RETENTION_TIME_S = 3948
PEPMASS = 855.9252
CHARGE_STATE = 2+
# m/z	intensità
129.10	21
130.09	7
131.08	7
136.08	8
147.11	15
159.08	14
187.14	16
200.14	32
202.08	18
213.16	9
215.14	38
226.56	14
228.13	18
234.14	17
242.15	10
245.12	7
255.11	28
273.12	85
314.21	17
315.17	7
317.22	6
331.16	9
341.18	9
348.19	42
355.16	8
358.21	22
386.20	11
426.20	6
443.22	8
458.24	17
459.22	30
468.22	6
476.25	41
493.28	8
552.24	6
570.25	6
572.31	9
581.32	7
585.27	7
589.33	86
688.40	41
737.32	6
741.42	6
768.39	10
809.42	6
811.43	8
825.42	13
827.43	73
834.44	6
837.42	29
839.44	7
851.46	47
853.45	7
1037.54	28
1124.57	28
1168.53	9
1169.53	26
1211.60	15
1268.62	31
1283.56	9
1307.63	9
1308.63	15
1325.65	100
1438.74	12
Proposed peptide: ASNLGGSSWYVLQNSK, secure, 99%
Chemical formula: C75H115N21O25 | Precursor error: -0.8 ppm | Explained intensity: 72% | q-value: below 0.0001 | Protein match: ABC-type sugar transport system, periplasmic component (Ferpe_1216, H9UCR1) | Residues the ladder does not order: A1-S2
Fragment ions:
129.10 → y1-H2O
130.09 → y1-NH3
131.08 → a2
136.08 → immonium Y
147.11 → y1
159.08 → b2
200.14 → internal-NL-CO
202.08 → internal-SN
213.16 → internal-VL
228.13 → internal-NL
234.14 → y2
242.15 → internal-LQ
245.12 → a3
255.11 → b3-H2O
273.12 → b3
315.17 → internal-SNL
331.16 → y3-NH3
348.19 → y3
358.21 → a4
386.20 → b4
426.20 → b5-NH3
443.22 → b5
458.24 → y4-H2O
459.22 → y4-NH3
476.25 → y4
570.25 → b7-NH3
572.31 → y5-NH3
589.33 → y5
688.40 → y6
834.44 → y7-NH3
851.46 → y7
1037.54 → y8
1124.57 → y9
1211.60 → y10
1268.62 → y11
1307.63 → y12-H2O
1308.63 → y12-NH3
1325.65 → y12
1438.74 → y13

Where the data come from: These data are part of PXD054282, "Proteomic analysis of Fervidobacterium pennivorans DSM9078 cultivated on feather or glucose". The sample material stems from Fervidobacterium pennivorans DSM 9078. Experimental condition: strain: DSM 9078; genome: CP003260. Digest: trypsin. The instrument in this experiment was Orbitrap Exploris 480.